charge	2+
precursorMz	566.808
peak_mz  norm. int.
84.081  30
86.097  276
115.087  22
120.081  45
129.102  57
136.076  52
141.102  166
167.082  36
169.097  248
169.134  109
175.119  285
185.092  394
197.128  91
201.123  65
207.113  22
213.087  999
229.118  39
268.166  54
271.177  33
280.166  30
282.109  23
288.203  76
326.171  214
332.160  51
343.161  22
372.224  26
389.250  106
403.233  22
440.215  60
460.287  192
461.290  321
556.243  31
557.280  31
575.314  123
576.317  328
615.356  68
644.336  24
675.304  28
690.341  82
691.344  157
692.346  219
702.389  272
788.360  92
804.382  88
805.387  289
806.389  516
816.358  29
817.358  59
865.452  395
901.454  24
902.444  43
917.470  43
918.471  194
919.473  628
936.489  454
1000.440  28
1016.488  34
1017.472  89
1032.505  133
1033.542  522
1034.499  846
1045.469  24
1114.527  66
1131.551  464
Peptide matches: {"VPAYSNNVIR": "very high, 99%"}
Modifications: none; Molecular formula: C50H81N15O15; Calculated monoisotopic mass: 1131.6037 Da; Taxon: Candidatus Nitrosocaldus; Observed mass: 1131.601 Da; Specificity: one end was not made by the enzyme; Stretches of unproven order: N6-V8
Annotated peaks:
imm. L/I 86.097
imm. Y 136.076
a2 169.134
y1 175.119
b2 197.128
b3 268.166
y2-NH3 271.177
y2 288.203
PAY internal 332.160
y5 615.356
y6 702.389
y7 865.452
y8-H2O 918.471
y8 936.489
y9 1033.542

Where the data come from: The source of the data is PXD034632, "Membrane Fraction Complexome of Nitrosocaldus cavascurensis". The biological source of the sample is Candidatus Nitrosocaldus cavascurensis. The study investigates the subunit composition of the archaeal ammonia monooxygenase (AMO) complex using blue-native PAGE complexome profiling of membrane protein complexes. This dataset covers the thermophilic ammonia-oxidizing archaeon Nitrosocaldus cavascurensis, grown as a bioreactor batch culture; selected gel bands from one membrane preparation were analysed by mass spectrometry. The sample: material: cell membrane fraction; medium: freshwater medium with 1 mM ammonium chloride and 1 mM pyruvate; setting: bioreactor batch culture at 68 °C, pH 7.0; extract: n-dodecyl-beta-D-maltoside solubilized membrane proteins, blue-native PAGE gel bands. Digestion of the proteins employed trypsin. The data come from Q Exactive HF. Note that fragments of known charge are reported as if singly charged.